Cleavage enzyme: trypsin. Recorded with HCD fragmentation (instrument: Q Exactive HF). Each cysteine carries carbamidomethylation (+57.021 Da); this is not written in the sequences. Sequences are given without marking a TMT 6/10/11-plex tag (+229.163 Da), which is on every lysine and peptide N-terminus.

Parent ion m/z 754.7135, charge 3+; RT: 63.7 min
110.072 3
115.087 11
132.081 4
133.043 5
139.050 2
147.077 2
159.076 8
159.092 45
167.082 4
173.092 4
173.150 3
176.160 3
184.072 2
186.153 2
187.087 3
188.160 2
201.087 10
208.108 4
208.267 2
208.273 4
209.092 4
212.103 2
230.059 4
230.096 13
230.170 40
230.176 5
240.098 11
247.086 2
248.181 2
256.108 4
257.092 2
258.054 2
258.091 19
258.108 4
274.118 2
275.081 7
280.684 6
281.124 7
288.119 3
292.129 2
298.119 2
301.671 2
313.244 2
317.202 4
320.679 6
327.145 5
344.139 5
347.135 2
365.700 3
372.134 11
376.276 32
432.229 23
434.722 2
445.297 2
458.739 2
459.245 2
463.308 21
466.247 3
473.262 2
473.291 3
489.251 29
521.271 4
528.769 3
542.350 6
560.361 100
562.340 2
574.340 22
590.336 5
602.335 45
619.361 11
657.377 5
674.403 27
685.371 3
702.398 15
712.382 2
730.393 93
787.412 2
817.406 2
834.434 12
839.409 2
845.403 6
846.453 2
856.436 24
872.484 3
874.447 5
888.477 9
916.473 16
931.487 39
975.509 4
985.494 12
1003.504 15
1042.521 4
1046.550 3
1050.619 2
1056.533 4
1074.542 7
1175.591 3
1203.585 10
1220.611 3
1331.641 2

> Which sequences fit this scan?
SDGLQWSAEQPCNPSK
Probability: 0.99
Other contenders: none

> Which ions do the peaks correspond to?
imm(C(cam)) (133.043), internal SA (159.076), imm(W) (159.092), internal AE-28 (173.092), internal AE (201.087), internal NP (212.103), internal PC-28 (230.096), tag ion (230.170), internal EQ-18 (240.098), internal CN-28 (247.086), internal WS-18 (256.108), internal PC (258.091), internal EQ (258.108), internal WS (274.118), internal CN (275.081), y3^2 (280.684), internal SAE (288.119), b1 (317.202), internal PCN (372.134), y1 (376.276), b2 (432.229), y2-18 (445.297), y2 (463.308), y6^2 (466.247), b3 (489.251), y7-18^2 (521.271), y3-18 (542.350), y3 (560.361), a4 (574.340), b4 (602.335), y4-17 (657.377), y4 (674.403), a5 (702.398), b5-18 (712.382), b5 (730.393), y5-17 (817.406), y5 (834.434), a6 (888.477), b6 (916.473), y6 (931.487), a7 (975.509), b7-18 (985.494), b7 (1003.504), y7-17 (1042.521), a8 (1046.550), b8-18 (1056.533), b8 (1074.542), a9 (1175.591), b9 (1203.585), b10 (1331.641)

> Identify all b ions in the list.
b1, b2, b3, b4, b5, b6, b7, b8, b9 and b10.